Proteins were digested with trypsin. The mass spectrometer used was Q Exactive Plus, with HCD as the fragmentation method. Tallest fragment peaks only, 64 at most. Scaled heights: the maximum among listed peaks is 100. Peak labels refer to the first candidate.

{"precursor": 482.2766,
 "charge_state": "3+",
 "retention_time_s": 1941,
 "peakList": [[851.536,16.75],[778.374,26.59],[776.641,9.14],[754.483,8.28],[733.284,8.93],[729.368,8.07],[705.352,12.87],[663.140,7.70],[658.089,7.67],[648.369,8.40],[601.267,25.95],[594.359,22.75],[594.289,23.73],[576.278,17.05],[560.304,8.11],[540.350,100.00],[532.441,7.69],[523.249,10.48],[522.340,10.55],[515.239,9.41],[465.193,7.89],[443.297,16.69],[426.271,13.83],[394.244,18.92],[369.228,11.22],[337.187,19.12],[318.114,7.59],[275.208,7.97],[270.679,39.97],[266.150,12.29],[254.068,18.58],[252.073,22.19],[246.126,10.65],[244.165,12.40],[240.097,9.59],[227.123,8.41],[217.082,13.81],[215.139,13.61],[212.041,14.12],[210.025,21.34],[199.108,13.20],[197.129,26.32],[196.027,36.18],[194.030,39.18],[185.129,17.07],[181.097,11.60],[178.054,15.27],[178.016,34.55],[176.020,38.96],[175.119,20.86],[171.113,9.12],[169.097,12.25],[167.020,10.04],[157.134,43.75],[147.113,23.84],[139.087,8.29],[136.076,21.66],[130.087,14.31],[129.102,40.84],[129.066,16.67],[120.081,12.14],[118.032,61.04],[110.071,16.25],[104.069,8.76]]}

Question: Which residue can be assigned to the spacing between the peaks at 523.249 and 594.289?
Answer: The peaks are 71.040 apart, matching alanine (A) with residue mass 71.037.

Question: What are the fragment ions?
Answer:
ion	m/z
y1	147.113
y2	275.208
y4	443.297
y5	540.350
y5^2+	270.679
y7	754.483
y8	851.536
y8^2+	426.271
y12^2+	594.359
b5	523.249
b6	594.289
y1-18	129.102
y1-17	130.087
y7-17^2+	369.228
b2-18	240.097
b6-18	576.278
int. PPA	266.150
int. PPAA	337.187
int. PPAK	394.244

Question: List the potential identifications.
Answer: QEPPAAPTLPPAKK
Match confidence: very strong, 99%

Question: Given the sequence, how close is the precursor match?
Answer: Calc. m/z 482.2768, error -0.4 ppm.